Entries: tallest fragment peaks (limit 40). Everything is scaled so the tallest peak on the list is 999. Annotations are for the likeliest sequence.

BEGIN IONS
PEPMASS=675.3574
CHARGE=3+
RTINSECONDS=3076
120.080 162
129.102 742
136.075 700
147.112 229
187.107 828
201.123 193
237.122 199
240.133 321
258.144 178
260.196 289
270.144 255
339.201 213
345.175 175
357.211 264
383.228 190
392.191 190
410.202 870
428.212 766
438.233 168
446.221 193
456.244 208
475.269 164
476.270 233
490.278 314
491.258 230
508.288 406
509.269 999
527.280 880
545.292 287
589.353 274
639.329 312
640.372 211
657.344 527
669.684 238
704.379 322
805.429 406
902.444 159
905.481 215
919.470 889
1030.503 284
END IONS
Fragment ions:
ion	m/z
y1 +K	147.112
y2 +I	260.196
y4 +SE	476.270
y5 +L	589.353
y6 +D	704.379
y7 +T	805.429
y8 +N	919.470
y15(2+)	905.481
b6(2+)	357.211
y1-H2O	129.102
y8-NH3	902.444
y9-NH3	1030.503
a2	187.107
parent-NH3(3+)	669.684
Imm-Y	136.075
What it could be: {"DVKKELTYQNTDLSEIK": "99%"}
Modified residues: none
Calculated monoisotopic mass: 2023.0474 Da
Precursor mass error: +1.5 ppm
Cleavages seen: 9 of 16
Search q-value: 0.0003
Protein match: Leucine-rich repeat flightless-interacting protein 1 (LRRFIP1, Q32MZ4)
Measured neutral mass: 2023.050 Da
Order not shown by the fragments: D1-V2, K3-L6, T7-Q9, S14-E15

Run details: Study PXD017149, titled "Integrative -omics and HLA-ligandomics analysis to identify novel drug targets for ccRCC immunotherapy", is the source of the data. Organism(s): Homo sapiens. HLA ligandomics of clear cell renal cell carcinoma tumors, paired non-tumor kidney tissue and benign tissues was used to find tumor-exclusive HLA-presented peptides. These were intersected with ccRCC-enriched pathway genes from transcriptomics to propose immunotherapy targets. Experimental condition: material: tumor tissue; clinical group: clear cell renal cell carcinoma; extract: HLA class II peptides (Tü39 and L243 immunoprecipitation). Enzyme field: none; sample not digested. Measured on LTQ Orbitrap (HCD).